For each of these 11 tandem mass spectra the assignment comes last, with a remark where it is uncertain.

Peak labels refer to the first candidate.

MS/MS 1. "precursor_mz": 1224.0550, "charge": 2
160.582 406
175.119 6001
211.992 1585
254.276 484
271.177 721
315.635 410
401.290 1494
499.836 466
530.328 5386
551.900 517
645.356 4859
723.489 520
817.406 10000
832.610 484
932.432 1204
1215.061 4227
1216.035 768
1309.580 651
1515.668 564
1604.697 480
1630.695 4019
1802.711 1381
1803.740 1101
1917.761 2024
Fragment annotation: 175.119 is y1, 271.177 is y2-NH3, 401.290 is y3, 530.328 is y4, 645.356 is y5, 817.406 is y7, 932.432 is y8, 1215.061 is prec-H2O^2, 1309.580 is y11, 1515.668 is b12, 1630.695 is b13, 1917.761 is b16
Sequences that fit:
* EFEREGYNITFEDGDDEILR (prob. 0.90)

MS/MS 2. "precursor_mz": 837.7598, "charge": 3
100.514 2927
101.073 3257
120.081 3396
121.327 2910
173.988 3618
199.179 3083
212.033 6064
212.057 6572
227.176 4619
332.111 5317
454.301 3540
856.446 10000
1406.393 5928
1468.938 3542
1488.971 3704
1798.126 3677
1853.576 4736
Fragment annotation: 120.081 is immonium F, 199.179 is a2, 227.176 is b2, 332.111 is internal SED, 454.301 is b4, 856.446 is y7
Sequences that fit:
* LLLNGDSAAADVSEDALFAYQTVK (prob. 0.60)
* another sequence or form (prob. 0.40)

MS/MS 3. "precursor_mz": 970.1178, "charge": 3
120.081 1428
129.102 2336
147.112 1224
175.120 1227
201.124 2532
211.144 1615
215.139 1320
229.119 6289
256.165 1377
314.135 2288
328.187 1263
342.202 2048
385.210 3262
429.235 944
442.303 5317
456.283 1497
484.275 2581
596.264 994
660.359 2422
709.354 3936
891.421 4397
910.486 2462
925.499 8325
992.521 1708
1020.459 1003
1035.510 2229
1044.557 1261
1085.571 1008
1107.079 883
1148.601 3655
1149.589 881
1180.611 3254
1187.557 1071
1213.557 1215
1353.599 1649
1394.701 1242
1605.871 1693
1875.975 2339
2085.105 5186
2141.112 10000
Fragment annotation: 120.081 is immonium F, 129.102 is a2, 147.112 is y1, 256.165 is b3, 314.135 is internal PTD, 328.187 is internal VVE, 342.202 is internal EVL, 385.210 is b4, 456.283 is a5, 484.275 is b5, 660.359 is y6, 891.421 is y8, 1020.459 is y9, 1180.611 is b11, 1353.599 is y12
Sequences that fit:
* GVVEVPEVLEEDM[+15.9949]IDAFEGC[+71.0371]PTDSIK (prob. 0.90)

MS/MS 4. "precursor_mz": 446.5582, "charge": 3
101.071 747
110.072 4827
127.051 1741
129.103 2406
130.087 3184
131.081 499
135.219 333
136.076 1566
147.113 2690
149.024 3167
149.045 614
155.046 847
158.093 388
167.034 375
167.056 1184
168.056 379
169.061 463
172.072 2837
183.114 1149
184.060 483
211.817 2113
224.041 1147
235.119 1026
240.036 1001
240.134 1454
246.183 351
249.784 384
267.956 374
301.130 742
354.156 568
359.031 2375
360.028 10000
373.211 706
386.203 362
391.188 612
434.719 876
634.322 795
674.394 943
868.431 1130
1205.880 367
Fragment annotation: 101.071 is immonium Q, 110.072 is immonium H, 129.103 is y1-H2O, 130.087 is y1-NH3, 147.113 is y1, 155.046 is b2-NH3, 172.072 is b2, 373.211 is y3, 434.719 is y8^2, 634.322 is y6, 868.431 is y8
Sequences that fit:
* GNIGQPHGGFPEK (prob. 0.90)

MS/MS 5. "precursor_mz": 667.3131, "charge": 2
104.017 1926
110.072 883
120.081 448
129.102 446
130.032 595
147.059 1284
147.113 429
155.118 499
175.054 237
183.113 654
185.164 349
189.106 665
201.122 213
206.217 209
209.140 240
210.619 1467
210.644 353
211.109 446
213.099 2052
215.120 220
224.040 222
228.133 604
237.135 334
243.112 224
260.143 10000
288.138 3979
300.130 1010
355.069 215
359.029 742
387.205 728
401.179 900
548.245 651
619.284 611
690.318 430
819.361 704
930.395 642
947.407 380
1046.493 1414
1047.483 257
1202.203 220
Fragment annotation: 110.072 is immonium H, 120.081 is immonium F, 147.059 is a1, 213.099 is y2, 228.133 is internal VQ, 260.143 is a2, 288.138 is b2, 300.130 is y3, 387.205 is b3, 401.179 is y4, 548.245 is y5, 619.284 is y6, 690.318 is y7, 819.361 is y8, 930.395 is y9-NH3, 1046.493 is y10
Sequences that fit:
* C[+71.0371]IVQEAAFTSHG (prob. 0.90)

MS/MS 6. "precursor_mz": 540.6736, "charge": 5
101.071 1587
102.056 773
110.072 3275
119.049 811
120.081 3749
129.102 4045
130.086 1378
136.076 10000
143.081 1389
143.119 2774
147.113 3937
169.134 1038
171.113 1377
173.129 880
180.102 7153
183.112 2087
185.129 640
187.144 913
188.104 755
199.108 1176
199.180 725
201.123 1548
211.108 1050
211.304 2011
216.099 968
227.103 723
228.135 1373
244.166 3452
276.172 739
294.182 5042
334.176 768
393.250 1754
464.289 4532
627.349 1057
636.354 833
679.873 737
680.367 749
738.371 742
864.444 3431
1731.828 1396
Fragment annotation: 101.071 is immonium Q, 102.056 is immonium E, 110.072 is immonium H, 120.081 is immonium F, 129.102 is y1-H2O, 130.086 is y1-NH3, 136.076 is immonium Y, 143.119 is internal AV-CO, 147.113 is y1, 171.113 is internal AV, 188.104 is internal NT-CO, 211.108 is b2-NH3, 216.099 is internal NT, 228.135 is b2, 276.172 is y2-H2O, 294.182 is y2, 334.176 is internal YAV, 393.250 is y3, 464.289 is y4, 627.349 is y5, 1731.828 is b14
Sequences that fit:
* LNTYHPNIHFHEVEVNQYAVFK (prob. 0.90)

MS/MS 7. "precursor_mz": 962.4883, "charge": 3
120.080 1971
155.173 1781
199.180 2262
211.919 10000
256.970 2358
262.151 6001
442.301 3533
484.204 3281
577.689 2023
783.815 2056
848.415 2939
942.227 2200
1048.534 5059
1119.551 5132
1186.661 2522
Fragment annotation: 199.180 is a2, 262.151 is y2, 848.415 is y8, 1048.534 is y10, 1119.551 is y11
Sequences that fit:
* LLDNSGSEIGPGGGALSQLASIDVSGLDSR (prob. 0.60)
* another sequence or form (prob. 0.40)

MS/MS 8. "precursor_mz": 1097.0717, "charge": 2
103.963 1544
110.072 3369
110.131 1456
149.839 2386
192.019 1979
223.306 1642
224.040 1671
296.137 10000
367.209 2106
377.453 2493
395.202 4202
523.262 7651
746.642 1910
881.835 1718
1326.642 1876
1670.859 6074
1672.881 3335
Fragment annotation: 110.072 is immonium H, 296.137 is b3, 367.209 is a4, 395.202 is b4, 523.262 is b5, 1670.859 is y17
Sequences that fit:
* TGHVQPAGIAGELC[+71.0371]VSGEGLVK (prob. 0.60)
* another sequence or form (prob. 0.40)

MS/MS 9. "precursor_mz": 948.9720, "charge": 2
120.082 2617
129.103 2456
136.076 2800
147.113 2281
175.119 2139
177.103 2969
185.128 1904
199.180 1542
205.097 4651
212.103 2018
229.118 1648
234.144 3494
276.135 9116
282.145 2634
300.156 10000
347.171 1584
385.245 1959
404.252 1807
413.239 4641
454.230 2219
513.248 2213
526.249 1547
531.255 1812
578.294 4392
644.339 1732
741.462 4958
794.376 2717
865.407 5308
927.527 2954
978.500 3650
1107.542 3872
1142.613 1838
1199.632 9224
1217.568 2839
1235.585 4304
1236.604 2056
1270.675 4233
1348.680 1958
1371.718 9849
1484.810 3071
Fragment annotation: 120.082 is immonium F, 129.103 is y1-H2O, 147.113 is y1, 177.103 is a2, 185.128 is internal IA, 205.097 is b2, 234.144 is y2, 276.135 is b3, 347.171 is b4, 404.252 is y4, 531.255 is b6-H2O, 578.294 is y5, 644.339 is b7-H2O, 794.376 is y7, 865.407 is y8, 978.500 is y9, 1107.542 is y10, 1217.568 is y11-H2O, 1235.585 is y11, 1348.680 is y12
Sequences that fit:
* GFAATTIQEIASEC[+71.0371]GISK (prob. 0.90)

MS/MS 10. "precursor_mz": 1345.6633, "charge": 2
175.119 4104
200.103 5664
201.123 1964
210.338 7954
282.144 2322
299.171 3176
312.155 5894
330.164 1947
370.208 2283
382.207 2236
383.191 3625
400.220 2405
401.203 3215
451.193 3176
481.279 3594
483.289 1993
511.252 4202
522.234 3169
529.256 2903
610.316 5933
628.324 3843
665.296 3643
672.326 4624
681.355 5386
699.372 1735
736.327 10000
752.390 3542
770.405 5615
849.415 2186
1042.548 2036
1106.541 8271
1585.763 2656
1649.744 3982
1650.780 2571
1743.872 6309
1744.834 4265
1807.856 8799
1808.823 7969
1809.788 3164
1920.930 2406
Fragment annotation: 175.119 is y1, 200.103 is internal AQ, 201.123 is internal SI, 299.171 is internal AQV, 312.155 is b3-H2O, 330.164 is b3, 370.208 is internal AQVA, 383.191 is b4-H2O, 400.220 is internal SIAQ, 401.203 is b4, 511.252 is b5-H2O, 529.256 is b5, 610.316 is b6-H2O, 628.324 is b6, 681.355 is b7-H2O, 699.372 is b7, 752.390 is b8-H2O, 770.405 is b8, 1649.744 is y15, 1807.856 is y17, 1920.930 is y18
Sequences that fit:
* ESIAQVAAISATDEEVGSLIAEAMER (prob. 0.90)

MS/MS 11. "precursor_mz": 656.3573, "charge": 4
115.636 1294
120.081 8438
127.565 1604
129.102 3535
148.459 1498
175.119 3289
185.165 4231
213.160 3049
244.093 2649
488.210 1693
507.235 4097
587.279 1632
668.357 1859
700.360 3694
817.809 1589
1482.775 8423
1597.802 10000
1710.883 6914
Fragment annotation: 120.081 is immonium F, 175.119 is y1, 185.165 is a2, 213.160 is b2, 244.093 is internal NE, 587.279 is b5, 668.357 is y11^2, 700.360 is b6, 1482.775 is y12, 1597.802 is y13, 1710.883 is y14
Sequences that fit:
* LVNEMILVLDFGSQYNQLITRR (prob. 0.90)

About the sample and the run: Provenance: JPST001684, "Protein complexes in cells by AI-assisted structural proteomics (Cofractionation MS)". The sample was taken from Bacillus subtilis subsp. subtilis str. 168. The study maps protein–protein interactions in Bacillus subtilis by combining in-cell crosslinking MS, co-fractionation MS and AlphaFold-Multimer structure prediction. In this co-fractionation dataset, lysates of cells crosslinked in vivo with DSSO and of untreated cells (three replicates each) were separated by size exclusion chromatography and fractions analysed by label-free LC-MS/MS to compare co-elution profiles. Peptides were produced with trypsin as the protease. The mass spectrometer was Q Exactive.